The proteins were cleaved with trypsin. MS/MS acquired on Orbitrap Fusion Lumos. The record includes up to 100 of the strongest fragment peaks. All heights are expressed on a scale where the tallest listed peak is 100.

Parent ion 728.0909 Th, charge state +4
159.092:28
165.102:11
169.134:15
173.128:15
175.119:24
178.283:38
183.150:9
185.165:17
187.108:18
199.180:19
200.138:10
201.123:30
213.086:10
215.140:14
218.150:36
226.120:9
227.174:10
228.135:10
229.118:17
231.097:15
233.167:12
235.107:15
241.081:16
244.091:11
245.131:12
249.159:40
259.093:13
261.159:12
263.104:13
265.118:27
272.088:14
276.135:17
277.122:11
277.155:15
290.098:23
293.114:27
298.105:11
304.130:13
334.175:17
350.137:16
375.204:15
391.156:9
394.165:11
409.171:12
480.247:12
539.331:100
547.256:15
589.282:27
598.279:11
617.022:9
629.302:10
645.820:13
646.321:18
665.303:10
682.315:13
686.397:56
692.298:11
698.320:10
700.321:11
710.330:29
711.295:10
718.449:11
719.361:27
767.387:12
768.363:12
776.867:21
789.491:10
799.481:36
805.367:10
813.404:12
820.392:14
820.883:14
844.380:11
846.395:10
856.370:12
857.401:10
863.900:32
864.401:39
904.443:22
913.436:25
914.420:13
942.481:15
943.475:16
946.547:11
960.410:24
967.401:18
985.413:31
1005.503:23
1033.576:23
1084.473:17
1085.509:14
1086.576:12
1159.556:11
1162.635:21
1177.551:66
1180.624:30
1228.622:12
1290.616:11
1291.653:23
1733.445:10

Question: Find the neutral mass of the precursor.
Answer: M = (m/z − 1.00728) × 4 = 2908.334 Da.

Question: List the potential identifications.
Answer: {"YLGYTEEEVVSSDFIGDTHSSIFDAK": "99%"}

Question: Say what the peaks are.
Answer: 200.138 is y2-H2O+, 201.123 is y2-NH3+, 218.150 is y2+, 249.159 is a2+, 272.088 is int SSD-H2O, 277.155 is b2+, 290.098 is int SSD, 334.175 is b3+, 350.137 is int SDF, 480.247 is y4+, 547.256 is y15+++, 589.282 is y11++, 598.279 is b5+, 645.820 is y12++, 646.321 is y12++ M+1, 719.361 is y13++, 767.387 is y7+, 768.363 is y14-NH3++, 776.867 is y14++, 820.392 is y15++, 856.370 is b7+, 863.900 is y16++, 864.401 is y16++ M+1, 904.443 is y8+, 913.436 is y17++, 967.401 is b8-H2O+, 985.413 is b8+, 1005.503 is y9+, 1084.473 is b9+, 1159.556 is y11-H2O+, 1177.551 is y11+, 1290.616 is y12+